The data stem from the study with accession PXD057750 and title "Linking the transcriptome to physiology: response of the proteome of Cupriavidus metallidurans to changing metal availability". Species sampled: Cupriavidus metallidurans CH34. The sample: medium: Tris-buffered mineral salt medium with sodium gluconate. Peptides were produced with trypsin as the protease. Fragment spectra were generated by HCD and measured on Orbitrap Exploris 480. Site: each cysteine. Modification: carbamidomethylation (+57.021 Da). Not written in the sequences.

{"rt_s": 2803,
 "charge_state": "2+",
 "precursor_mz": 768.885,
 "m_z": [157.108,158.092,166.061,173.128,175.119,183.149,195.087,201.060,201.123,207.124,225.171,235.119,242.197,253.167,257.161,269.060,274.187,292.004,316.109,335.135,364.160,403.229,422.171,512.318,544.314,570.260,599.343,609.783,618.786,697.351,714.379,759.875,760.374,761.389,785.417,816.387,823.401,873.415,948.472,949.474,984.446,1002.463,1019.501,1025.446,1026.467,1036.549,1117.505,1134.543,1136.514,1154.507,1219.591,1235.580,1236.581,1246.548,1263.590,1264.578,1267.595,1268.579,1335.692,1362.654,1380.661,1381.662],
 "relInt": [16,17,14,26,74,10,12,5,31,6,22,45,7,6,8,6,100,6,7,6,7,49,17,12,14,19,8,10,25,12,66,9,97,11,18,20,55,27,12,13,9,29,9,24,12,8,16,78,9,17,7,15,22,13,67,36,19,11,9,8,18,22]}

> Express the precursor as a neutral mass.
Applying (m/z − 1.00728) × 2 yields 1535.755 Da.

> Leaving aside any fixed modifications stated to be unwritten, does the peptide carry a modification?
No.

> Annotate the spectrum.
175.119 = y1; 274.187 = y2; 403.229 = y3; 823.401 = y7; 1025.446 = y9; 1154.507 = y10; 1267.595 = y11; 1380.661 = y12; 512.318 = b4; 599.343 = b5; 714.379 = b6; 785.417 = b7; 948.472 = b8; 1019.501 = b9; 1134.543 = b10; 1263.590 = b11; 1362.654 = b12; 157.108 = y1-H2O; 158.092 = y1-NH3; 257.161 = y2-NH3; 253.167 = b2-NH3; 697.351 = b6-NH3; 1117.505 = b10-NH3; 1246.548 = b11-NH3; 242.197 = a2; 759.875 = parent-H2O^2; 760.374 = parent-NH3^2; 949.474 = b8 iso1; 1381.662 = y12 iso1

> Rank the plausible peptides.
RILESDAYADEVR [0.99]